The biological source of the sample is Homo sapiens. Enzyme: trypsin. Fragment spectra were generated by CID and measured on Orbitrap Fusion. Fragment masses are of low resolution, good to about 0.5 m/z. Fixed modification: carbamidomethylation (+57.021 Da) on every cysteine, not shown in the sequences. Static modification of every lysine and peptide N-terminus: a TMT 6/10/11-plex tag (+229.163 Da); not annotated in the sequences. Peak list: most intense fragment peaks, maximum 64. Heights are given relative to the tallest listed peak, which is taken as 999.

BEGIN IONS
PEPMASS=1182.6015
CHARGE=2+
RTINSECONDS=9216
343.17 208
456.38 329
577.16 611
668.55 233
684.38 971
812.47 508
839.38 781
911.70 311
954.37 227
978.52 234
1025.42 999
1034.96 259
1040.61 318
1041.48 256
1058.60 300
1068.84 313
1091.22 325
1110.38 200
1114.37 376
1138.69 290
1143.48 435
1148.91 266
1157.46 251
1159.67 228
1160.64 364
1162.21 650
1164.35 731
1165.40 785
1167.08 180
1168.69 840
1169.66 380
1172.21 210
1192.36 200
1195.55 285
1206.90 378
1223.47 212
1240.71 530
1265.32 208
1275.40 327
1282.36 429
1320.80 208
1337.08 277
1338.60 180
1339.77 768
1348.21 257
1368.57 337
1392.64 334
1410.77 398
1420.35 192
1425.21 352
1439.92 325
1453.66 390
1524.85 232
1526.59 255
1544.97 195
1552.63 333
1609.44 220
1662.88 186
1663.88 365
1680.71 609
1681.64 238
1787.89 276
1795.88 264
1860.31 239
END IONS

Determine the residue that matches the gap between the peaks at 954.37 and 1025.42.
Spacing 71.05 -> alanine (A), residue mass 71.04.

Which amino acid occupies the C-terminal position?
Arginine, written R.

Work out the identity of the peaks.
y4 at 577.16 | y6 at 839.38 | y7 at 954.37 | y8 at 1025.42 | y10 at 1195.55 | y12 at 1453.66 | y13 at 1552.63 | y14 at 1680.71 | y15 at 1795.88 | b1 at 343.17 | b2 at 456.38 | b4 at 684.38 | b5 at 812.47 | b6 at 911.70 | b7 at 1040.61 | b9 at 1240.71 | b10 at 1339.77 | b11 at 1410.77 | b14 at 1787.89 | b7 13C at 1041.48 | y14 13C at 1681.64

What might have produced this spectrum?
ILLDQVEEAVADFDECIR
Confidence: 99%